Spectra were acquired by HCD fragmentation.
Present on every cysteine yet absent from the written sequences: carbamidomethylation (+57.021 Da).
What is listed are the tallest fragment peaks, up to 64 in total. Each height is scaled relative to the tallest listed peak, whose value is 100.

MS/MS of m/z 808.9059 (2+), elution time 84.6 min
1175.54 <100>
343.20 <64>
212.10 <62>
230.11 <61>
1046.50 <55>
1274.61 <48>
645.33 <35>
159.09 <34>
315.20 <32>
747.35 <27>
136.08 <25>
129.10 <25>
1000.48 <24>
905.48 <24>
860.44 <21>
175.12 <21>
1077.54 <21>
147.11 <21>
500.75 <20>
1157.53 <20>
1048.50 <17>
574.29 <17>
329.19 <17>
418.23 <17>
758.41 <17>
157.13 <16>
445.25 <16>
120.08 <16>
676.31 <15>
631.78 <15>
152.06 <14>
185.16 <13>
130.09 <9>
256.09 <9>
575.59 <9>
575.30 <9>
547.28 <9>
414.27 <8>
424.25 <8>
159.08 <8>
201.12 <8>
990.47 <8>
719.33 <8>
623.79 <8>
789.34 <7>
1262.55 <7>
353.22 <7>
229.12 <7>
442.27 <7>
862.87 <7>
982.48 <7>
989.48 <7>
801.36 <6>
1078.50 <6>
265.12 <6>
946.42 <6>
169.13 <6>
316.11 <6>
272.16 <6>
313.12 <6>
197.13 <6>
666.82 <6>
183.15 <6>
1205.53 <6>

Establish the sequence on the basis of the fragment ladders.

The neutral mass calculated from the precursor m/z 808.9059 and charge 2+ is 1615.797 Da.

y ions read from the C-terminal end; the starting point is water plus a proton (19.018):
y1 147.11: +128.09 = K
y 418.23: +271.12 = possibly D + R (order not shown)
y 547.28: +129.05 = E
y 676.31: +129.03 = E
y 747.35: +71.04 = A
y 860.44: +113.09 = L/I
y 989.48: +129.04 = E
y 1046.50: +57.02 = G
y 1175.54: +129.04 = E
y 1274.61: +99.07 = V
Whole peptide (MH+) minus the last y ion: 342.19 = possibly R + W (order not shown)

Reading the b ions from the N-terminus, with a proton (1.007) as the start:
b2 159.08: +158.07 = possibly A + S, or G + T (order not shown)
b3 230.11: +71.03 = A
b4 343.20: +113.09 = L/I
b5 442.27: +99.07 = V

What the steps support is <158.07>ALVEGELAEE<271.12>K; they leave the rest open. L is written for L/I.

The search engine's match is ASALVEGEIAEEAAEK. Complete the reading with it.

158.07 = AS (calculated 158.069)
271.12 = AAE (calculated 271.117)
Whole peptide: calculated 1615.794 Da, measured 1615.797.

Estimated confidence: high
Annotated peaks:
129.10: y1-18
130.09: y1-17
147.11: y1
159.08: b2
201.12: int(VE-28)
212.10: b3-18
229.12: int(VE)
230.11: b3
272.16: int(SAL)
315.20: a4
316.11: int(EGE)
329.19: y3-18
343.20: b4
414.27: a5
418.23: y4
424.25: b5-18
442.27: b5
547.28: y5
676.31: y6
747.35: y7
860.44: y8
989.48: y9
1046.50: y10
1157.53: y11-18
1175.54: y11
1274.61: y12